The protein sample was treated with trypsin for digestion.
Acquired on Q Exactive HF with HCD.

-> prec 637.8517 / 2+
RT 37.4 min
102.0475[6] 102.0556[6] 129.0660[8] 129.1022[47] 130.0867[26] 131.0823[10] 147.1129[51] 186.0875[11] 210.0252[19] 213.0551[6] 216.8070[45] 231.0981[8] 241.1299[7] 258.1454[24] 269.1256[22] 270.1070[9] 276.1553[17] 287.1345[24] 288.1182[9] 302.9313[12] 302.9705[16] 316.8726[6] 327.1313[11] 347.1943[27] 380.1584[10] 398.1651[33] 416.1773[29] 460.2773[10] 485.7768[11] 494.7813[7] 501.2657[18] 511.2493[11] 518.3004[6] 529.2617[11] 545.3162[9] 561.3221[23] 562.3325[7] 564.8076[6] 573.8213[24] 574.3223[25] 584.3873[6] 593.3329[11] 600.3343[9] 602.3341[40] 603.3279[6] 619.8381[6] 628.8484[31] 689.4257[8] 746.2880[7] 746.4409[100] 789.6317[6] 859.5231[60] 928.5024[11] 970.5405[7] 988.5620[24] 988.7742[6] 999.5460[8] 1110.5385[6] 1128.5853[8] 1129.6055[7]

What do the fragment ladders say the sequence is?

The precursor ion (m/z 637.8517, charge 2+) has a neutral mass of 1273.689 Da.

The y-ion series, read from the C-terminus, with a start of 19.018 (water plus a proton):
y1 147.1129: +128.0951 = K
y2 276.1553: +129.0424 = E
y3 347.1943: +71.0390 = A
y4 460.2773: +113.0830 = L/I
y5 561.3221: +101.0448 = T
y6 689.4257: +128.1036 = K
y7 746.4409: +57.0152 = G
y8 859.5231: +113.0822 = L/I
y9 988.5620: +129.0389 = E
How far from the last y ion to MH+? 286.13 = an unresolved gap

Reading from the N-terminal end, the b series starts at a proton (1.007):
b? 129.0660: +128.0587 = a mass that would fit Q, or A + G
b? 186.0875: +57.0215 = G
b? 287.1345: +101.0470 = T
b? 416.1773: +129.0428 = E
b? 529.2617: +113.0844 = L/I
b? 928.5024: +399.2407 = an unresolved gap
b? 999.5460: +71.0436 = A
b? 1128.5853: +129.0393 = E
Taking water and the last b ion from MH+ leaves 128.10 = K

Sequence with mass gaps: (128.0587 Da)GTELGKTLAEK. L stands for leucine or isoleucine, which have the same mass.

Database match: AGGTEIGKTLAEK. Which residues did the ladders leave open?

128.0587 = AG (calculated 128.059)
Calculated mass 1273.688 Da; observed 1273.689 Da.

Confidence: secure, 99%
Assigned peaks: 746.4409 = y7 | 859.5231 = y8 | 147.1129 = y1 | 129.1022 = y1-H2O | 602.3341 = y12²⁺ | 398.1651 = b5-H2O | 628.8484 = precursor-H2O²⁺ | 416.1773 = b5 | 347.1943 = y3 | 130.0867 = y1-NH3 | 574.3223 = y11²⁺+i | 287.1345 = b4 | 988.5620 = y9 | 258.1454 = y2-H2O | 573.8213 = y11²⁺ | 561.3221 = y5 | 269.1256 = b4-H2O | 501.2657 = a6 | 276.1553 = y2 | 186.0875 = b3 | 529.2617 = b6 | 928.5024 = b10 | 593.3329 = y12-H2O²⁺ | 511.2493 = b6-H2O | 485.7768 = y9-H2O²⁺ | 460.2773 = y4 | 545.3162 = y10²⁺ | 288.1182 = internal GTE | 270.1070 = internal GTE-H2O | 999.5460 = b11 | 129.0660 = b2 | 689.4257 = y6 | 231.0981 = internal TE | 1128.5853 = b12 | 1129.6055 = y11-NH3 | 494.7813 = y9²⁺ | 102.0556 = imm E